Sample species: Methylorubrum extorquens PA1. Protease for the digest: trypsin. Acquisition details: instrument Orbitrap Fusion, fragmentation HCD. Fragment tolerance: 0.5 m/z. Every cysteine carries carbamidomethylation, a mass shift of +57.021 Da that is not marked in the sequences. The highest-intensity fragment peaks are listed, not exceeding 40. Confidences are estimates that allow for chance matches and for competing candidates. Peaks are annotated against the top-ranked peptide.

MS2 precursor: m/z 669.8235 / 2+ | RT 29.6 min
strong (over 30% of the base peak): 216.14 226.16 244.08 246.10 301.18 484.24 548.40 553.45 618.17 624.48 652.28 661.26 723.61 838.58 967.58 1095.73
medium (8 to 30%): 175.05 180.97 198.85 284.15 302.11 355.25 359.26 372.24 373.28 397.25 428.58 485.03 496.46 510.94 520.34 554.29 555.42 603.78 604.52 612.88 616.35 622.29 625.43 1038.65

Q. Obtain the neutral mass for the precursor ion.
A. 1337.632 Da, from (m/z − 1.00728) × 2.

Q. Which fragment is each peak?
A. 175.05 is y(1)+, 216.14 is a(2)+, 226.16 is b(2)-H2O+, 244.08 is b(2)+, 246.10 is y(2)+, 284.15 is b(3)-NH3+, 301.18 is b(3)+, 355.25 is b(4)-NH3+, 359.26 is y(3)+, 372.24 is b(4)+, 484.24 is b(5)-NH3+ or y(9)++, 496.46 is y(4)+, 510.94 is y(10)-H2O++, 548.40 is y(11)++, 553.45 is y(5)+, 554.29 is y(5)+ iso1, 612.88 is y(12)++, 616.35 is b(6)+, 624.48 is y(6)+, 625.43 is y(6)+ iso1, 661.26 is prec-H2O++, 723.61 is y(7)+, 838.58 is y(8)+, 967.58 is y(9)+, 1038.65 is y(10)+, 1095.73 is y(11)+

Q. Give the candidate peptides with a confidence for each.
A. NEGAEDVAGHLAR - almost certain